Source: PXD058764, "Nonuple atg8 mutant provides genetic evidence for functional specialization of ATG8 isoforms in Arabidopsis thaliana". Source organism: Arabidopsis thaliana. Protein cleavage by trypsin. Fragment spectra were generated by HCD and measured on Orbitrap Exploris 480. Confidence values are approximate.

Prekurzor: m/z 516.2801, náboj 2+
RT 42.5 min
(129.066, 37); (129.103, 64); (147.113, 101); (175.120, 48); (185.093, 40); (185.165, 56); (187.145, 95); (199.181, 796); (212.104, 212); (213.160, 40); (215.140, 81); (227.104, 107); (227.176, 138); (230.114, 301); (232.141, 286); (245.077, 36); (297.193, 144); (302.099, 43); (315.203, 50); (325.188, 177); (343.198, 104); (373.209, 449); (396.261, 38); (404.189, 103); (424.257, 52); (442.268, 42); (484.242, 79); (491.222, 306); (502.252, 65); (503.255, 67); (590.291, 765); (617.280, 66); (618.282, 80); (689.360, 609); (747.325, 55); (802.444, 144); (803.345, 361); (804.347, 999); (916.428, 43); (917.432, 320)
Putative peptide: GATLVVSGDGR
Confidence: 99%
Theoretical neutral mass: 1030.5407 Da
Precursor mass error: +4.8 ppm
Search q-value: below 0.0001
Order taken from the database: G1-A2, G8-D9
Assignments: 590.291: y6, 689.360: y7, 491.222: y5, 230.114: b3, 232.141: y2, 212.104: b3-18, 325.188: b4-18, 802.444: y8, 343.198: b4, 404.189: y4, 187.145: TL-28 internal, 215.140: TL internal, 185.165: LV-28 internal, 424.257: b5-18, 315.203: a4, 175.120: y1, 442.268: b5, 213.160: LV internal, 129.066: b2